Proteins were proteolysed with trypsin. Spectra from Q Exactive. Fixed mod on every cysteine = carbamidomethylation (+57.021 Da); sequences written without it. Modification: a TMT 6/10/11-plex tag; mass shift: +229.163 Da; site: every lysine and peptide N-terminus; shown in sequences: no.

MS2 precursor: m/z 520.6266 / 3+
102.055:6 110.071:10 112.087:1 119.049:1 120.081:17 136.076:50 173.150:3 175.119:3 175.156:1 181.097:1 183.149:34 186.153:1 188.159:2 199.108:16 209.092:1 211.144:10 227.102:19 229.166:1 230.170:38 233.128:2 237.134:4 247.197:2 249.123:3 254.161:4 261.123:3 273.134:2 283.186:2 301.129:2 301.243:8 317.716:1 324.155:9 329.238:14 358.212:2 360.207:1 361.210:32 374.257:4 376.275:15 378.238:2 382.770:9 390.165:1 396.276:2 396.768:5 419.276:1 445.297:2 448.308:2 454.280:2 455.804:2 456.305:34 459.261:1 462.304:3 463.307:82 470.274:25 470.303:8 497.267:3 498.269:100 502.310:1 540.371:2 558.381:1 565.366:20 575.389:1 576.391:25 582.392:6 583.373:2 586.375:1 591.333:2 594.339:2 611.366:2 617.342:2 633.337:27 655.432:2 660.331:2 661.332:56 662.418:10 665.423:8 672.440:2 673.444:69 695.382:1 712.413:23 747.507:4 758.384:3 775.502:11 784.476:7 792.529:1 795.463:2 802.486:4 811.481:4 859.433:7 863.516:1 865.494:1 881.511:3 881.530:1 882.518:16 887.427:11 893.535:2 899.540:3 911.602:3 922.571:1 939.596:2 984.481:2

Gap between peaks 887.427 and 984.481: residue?
Here the gap is 97.054, a match for proline (P) with its residue mass of 97.053.

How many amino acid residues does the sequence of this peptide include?
9 residues in total.

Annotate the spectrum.
376.275 [y1 +K], 463.307 [y2 +S], 576.391 [y3 +I], 673.444 [y4 +P], 802.486 [y5 +E], 899.540 [y6 +P], 361.210 [b1 +M], 498.269 [b2 +H], 661.332 [b3 +Y], 758.384 [b4 +P], 887.427 [b5 +E], 984.481 [b6 +P], 445.297 [y2-H2O], 558.381 [y3-H2O], 655.432 [y4-H2O], 784.476 [y5-H2O], 881.530 [y6-H2O], 882.518 [y6-NH3], 591.333 [y8-H2O^2+], 470.274 [a2], 633.337 [a3], 859.433 [a5], 183.149 [internal-PI-CO], 199.108 [internal-PE-CO], 209.092 [internal-PE-H2O], 211.144 [internal-PI], 227.102 [internal-PE], 233.128 [internal-YP-CO], 261.123 [internal-YP], 273.134 [internal-HY-CO], 301.129 [internal-HY], 324.155 [internal-PEP], 390.165 [internal-YPE], 102.055 [E immonium], 110.071 [H immonium], 136.076 [Y immonium], 230.170 [whole tag]

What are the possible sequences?
#1 MHYPEPISK [confident, 99%]

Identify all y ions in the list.
y1, y2, y3, y4, y5 and y6.

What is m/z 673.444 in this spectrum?
Assignment for m/z 673.444: y4, i.e. the last 4 residues (PISK), charge 1+.

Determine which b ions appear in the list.
b1, b2, b3, b4, b5 and b6.

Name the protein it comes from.
Recombination protein RecR (recR, Q932G3), residues 1 to 9.